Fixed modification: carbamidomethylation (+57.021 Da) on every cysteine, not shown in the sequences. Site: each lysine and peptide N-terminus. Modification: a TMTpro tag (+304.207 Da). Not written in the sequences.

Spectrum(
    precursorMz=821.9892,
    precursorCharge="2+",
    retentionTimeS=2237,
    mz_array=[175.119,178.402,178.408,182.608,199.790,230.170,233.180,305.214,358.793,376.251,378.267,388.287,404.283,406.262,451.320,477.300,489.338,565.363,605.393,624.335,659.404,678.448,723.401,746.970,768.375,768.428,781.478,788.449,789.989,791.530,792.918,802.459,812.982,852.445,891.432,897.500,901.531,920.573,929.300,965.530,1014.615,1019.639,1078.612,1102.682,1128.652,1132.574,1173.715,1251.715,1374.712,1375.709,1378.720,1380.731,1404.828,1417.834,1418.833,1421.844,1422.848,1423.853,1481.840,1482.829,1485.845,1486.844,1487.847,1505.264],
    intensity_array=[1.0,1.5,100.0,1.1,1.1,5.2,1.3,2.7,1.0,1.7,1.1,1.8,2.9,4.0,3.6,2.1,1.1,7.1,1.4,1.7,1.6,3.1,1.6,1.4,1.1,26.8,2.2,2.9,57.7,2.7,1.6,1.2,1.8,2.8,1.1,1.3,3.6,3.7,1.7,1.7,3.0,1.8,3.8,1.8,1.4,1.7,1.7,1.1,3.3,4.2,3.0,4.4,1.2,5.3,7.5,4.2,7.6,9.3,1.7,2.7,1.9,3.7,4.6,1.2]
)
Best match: TAM[Oxidation]VELINK (fairly confident, 90%)
Matched intensity: 34%; Bonds covered: 8 of 8; From protein: Conserved oligomeric Golgi complex subunit 2 (COG2, Q14746); Protein positions: 58-66; Taxon: Homo sapiens; Neutral mass: 1641.964 Da; Residues whose order the peaks leave open: none
Ion assignments:
mz,ion
451.320,y1
565.363,y2
678.448,y3
791.530,y4
920.573,y5
1019.639,y6
406.262,b1
477.300,b2
624.335,b3
723.401,b4
852.445,b5
965.530,b6
1078.612,b7
1102.682,y7-64
1173.715,y8-64
659.404,b4-64
788.449,b5-64
901.531,b6-64
1014.615,b7-64
1128.652,b8-64
378.267,a1
789.989,precursor-64(2+)
812.982,precursor-18(2+)
305.214,intact tag

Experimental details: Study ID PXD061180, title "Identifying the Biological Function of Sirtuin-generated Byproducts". Derived from Homo sapiens. Digest: trypsin. The spectra come from Orbitrap Fusion Lumos, and fragmentation was by HCD.